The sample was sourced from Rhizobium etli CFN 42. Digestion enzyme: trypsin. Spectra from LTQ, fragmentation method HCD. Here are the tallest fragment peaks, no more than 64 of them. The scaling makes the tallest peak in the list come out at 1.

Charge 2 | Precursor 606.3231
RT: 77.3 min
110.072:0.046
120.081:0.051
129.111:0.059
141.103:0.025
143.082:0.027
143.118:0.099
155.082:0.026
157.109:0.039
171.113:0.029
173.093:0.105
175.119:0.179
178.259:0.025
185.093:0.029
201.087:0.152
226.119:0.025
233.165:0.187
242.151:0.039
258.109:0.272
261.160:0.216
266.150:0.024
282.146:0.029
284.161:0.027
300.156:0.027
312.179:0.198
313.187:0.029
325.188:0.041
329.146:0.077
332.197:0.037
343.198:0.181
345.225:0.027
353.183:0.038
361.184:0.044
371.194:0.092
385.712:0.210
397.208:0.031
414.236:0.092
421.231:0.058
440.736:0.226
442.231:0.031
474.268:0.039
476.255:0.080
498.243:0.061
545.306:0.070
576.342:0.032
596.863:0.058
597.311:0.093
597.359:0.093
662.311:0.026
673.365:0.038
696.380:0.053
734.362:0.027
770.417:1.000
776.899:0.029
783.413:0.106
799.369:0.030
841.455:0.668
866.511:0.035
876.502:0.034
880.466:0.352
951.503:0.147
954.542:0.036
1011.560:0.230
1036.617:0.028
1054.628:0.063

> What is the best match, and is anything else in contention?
{"AEGIAPQALADR": "high"}

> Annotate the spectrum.
143.12 is internal GI-CO | 157.11 is y1-H2O | 171.11 is internal GI | 173.09 is a2 | 175.12 is y1 | 201.09 is b2 | 226.12 is internal PQ | 242.15 is internal GIA | 258.11 is b3 | 282.15 is internal EGI-H2O | 300.16 is internal EGI | 313.19 is internal QAL | 343.20 is a4 | 353.18 is b4-H2O | 361.18 is y3 | 371.19 is b4 | 385.71 is y7 2+ | 414.24 is a5 | 421.23 is y8 2+ | 442.23 is b5 | 474.27 is y4 | 545.31 is y5 | 673.37 is y6 | 770.42 is y7 | 841.46 is y8 | 954.54 is y9 | 1011.56 is y10
Probably co-isolated: FLAPSVVADHR (2+), giving 261.16 is b2 | 312.18 is y2 | 332.20 is b3 | 498.24 is y4 | 597.31 is y5 | 696.38 is y6 | 783.41 is y7 | 880.47 is y8 | 951.50 is y9